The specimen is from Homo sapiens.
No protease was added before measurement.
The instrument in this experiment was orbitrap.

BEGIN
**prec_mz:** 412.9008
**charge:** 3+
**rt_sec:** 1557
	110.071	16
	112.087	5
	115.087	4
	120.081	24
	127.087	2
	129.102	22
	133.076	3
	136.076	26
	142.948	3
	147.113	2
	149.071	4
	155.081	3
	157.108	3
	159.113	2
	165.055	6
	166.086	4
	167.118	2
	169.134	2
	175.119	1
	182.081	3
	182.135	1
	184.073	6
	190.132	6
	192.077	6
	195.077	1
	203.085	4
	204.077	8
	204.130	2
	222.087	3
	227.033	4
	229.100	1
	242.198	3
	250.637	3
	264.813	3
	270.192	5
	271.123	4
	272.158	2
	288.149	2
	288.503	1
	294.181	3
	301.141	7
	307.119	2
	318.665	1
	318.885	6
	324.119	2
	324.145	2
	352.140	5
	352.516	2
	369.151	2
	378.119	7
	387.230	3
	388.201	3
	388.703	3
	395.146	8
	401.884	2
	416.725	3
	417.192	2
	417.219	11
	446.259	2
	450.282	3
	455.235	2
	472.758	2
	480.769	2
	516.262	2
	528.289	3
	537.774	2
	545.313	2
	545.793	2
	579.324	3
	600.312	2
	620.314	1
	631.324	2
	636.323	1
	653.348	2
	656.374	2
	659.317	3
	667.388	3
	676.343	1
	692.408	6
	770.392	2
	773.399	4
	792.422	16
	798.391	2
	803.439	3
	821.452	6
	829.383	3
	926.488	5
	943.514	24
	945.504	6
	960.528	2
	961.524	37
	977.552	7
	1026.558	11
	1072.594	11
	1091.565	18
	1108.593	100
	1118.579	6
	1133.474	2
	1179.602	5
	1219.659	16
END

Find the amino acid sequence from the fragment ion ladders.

The precursor m/z of 412.9008 at charge 3+ translates to a neutral mass of 1235.681 Da.

The y ions, taken from the C-terminus, build up from water plus a proton (19.018):
y1 166.086: +147.068 = F
y2 294.181: +128.095 = K
y3 450.282: +156.101 = R
y4 579.324: +129.042 = E
y5 692.408: +113.084 = L/I
y6 821.452: +129.044 = E
y7 977.552: +156.100 = R
y8 1108.593: +131.041 = M
Subtract the last y ion from the whole peptide (MH+): 128.09 = K

Matched to KMRELERKF, 1235.681 Da calc. Caveat: nothing in these steps tells L from I.

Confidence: 0.99
Fragment annotation:
112.087,R-17 immonium
120.081,F immonium
166.086,y1
294.181,y2
417.192,internal-MRE
450.282,y3
480.769,y7-17^2+
545.793,y8-18^2+
579.324,y4
692.408,y5
770.392,b6-17
803.439,y6-18
821.452,y6
926.488,b7-17
943.514,b7
960.528,y7-17
977.552,y7
1091.565,y8-17
1108.593,y8
Another precursor seems to contribute: RLHNDRVYY, 3+, precursor 412.55. Ions: y1 182.081, b2 270.192, y4 600.312, b5 636.323, b6 792.422, y6 829.383